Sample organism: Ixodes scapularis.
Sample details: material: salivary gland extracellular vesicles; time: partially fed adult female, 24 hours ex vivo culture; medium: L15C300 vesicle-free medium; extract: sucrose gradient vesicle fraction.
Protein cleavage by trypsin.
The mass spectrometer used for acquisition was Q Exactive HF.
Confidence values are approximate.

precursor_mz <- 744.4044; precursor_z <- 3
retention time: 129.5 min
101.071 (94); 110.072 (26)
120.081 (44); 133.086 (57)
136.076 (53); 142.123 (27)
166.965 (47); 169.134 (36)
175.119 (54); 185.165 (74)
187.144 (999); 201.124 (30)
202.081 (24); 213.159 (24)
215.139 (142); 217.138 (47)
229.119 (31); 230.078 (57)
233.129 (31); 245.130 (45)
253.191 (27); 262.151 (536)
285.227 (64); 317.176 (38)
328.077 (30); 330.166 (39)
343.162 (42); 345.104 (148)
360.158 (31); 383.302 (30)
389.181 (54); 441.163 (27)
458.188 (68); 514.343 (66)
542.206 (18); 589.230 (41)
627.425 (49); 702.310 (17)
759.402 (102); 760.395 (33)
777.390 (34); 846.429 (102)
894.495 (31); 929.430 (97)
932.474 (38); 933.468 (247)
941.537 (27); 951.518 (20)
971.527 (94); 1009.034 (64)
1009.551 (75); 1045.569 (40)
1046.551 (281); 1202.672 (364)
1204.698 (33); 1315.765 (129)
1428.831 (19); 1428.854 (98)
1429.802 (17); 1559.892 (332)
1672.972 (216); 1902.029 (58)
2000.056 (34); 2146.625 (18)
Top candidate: unknown
Measured neutral mass: 2230.191 Da